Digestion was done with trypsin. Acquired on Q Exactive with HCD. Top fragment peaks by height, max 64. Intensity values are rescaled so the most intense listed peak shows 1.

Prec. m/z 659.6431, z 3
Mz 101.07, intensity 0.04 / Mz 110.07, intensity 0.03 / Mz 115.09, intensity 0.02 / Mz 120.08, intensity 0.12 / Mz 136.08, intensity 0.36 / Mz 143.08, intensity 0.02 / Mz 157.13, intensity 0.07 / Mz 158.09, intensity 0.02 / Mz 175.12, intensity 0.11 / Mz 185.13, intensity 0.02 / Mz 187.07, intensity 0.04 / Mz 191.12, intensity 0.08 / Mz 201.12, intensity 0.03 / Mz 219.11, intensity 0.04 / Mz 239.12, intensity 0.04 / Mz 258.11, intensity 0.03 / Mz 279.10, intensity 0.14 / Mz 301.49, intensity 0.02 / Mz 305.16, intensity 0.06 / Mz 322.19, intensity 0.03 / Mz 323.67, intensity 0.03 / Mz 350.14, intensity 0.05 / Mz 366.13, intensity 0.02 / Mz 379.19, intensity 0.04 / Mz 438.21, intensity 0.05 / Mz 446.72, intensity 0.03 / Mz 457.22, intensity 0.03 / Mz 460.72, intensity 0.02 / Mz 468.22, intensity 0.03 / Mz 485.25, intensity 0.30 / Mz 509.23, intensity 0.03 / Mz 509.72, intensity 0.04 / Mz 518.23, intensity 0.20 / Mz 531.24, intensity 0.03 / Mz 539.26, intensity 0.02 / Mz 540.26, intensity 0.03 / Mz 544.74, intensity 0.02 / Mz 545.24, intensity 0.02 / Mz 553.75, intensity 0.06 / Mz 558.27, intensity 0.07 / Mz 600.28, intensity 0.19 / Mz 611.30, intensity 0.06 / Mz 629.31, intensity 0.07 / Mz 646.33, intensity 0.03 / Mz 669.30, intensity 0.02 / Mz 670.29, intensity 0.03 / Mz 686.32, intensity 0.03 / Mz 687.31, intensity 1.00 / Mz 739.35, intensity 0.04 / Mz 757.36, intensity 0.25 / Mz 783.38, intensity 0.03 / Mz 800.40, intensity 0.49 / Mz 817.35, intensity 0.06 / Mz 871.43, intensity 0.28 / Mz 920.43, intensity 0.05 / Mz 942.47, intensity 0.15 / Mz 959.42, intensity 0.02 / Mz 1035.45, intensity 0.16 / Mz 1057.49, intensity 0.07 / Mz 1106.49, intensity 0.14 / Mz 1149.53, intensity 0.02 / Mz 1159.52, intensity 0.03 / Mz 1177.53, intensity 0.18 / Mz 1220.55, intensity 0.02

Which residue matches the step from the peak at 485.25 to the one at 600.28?
The gap is 115.03, which matches aspartate (D), residue mass 115.03.

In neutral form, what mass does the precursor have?
1975.907 Da; that is (m/z − 1.00728) times 3.

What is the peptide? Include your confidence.
AFTHTAQYDAAISDYFR
How sure: 99%
Alternatives: none close

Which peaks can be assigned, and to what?
ion	m/z
y5	687.31
y6	800.40
immonium Y	136.08
y3	485.25
y7	871.43
b7	757.36
b9++	518.23
y4	600.28
b11	1177.53
b9	1035.45
y8	942.47
b10	1106.49
internal-YD	279.10
immonium F	120.08
y1	175.12
a2	191.12
b6	629.31
internal-AI-CO	157.13
b5	558.27
y9	1057.49
b6-H2O	611.30
b10++	553.75
y2-NH3	305.16
b8	920.43
internal-HTAQ	438.21
internal-YDA	350.14
b2	219.11
b7-H2O	739.35
immonium Q	101.07
b9-NH3++	509.72
internal-DA	187.07
b7++	379.19
internal-TH	239.12
b5-H2O	540.26
immonium H	110.07
internal-IS	201.12
y3-NH3	468.22
y2	322.19
b11-H2O	1159.52
b9-H2O++	509.23
b4	457.22
internal-DAA	258.11
internal-SDY	366.13
y1-NH3	158.09
b10-NH3++	545.24
internal-AA	143.08
b10-H2O++	544.74
b8++	460.72
internal-AA-CO	115.09
y5-H2O	669.30
y10	1220.55
internal-AI	185.13

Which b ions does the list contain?
b2, b4, b5, b6, b7, b8, b9, b10 and b11.

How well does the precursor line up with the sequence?
Computed m/z 659.6428, giving +0.5 ppm error.